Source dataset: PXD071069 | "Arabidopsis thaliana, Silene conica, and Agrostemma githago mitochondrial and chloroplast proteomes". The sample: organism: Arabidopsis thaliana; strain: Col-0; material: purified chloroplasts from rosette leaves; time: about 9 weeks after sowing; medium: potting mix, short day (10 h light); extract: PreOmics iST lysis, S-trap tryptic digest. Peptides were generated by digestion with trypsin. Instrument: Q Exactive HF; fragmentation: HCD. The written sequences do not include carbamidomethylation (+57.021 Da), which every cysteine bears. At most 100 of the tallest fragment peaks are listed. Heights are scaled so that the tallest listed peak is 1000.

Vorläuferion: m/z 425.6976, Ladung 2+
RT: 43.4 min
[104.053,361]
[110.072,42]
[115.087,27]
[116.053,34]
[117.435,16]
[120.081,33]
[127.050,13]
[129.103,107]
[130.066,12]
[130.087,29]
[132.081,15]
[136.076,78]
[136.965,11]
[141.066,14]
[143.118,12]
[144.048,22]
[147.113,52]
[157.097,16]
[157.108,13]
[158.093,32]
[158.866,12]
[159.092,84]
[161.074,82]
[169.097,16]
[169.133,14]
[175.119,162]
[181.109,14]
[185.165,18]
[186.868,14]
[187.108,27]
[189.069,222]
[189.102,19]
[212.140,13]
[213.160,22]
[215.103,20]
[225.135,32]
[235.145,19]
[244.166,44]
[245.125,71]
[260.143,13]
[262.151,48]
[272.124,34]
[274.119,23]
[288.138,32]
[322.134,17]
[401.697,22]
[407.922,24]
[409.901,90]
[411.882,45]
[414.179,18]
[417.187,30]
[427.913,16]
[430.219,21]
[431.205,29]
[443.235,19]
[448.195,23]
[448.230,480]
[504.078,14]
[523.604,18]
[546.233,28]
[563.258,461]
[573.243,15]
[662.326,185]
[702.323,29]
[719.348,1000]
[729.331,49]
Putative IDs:
1) MGVDWSR: 0.99
Calculated monoisotopic mass: 849.3803 Da
Backbone bonds with an ion: 6 of 6
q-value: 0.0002
Observed mass: 849.381 Da
Peak annotations: y1 (175.119); y2 (262.151); y3 (448.230); y4 (563.258); y5 (662.326); y6 (719.348); b2 (189.069); b3 (288.138); y1-H2O (157.108); y1-NH3 (158.093); y2-NH3 (245.125); y3-H2O (430.219); y3-NH3 (431.205); y4-NH3 (546.233); y6-NH3 (702.323); a2 (161.074); a3 (260.143); precursor-NH3++ (417.187); int. GV-CO (129.103); int. GV (157.097); int. VD-CO (187.108); int. VD (215.103); int. GVD (272.124); int. WS (274.119); Imm-M (104.053); Imm-W (159.092)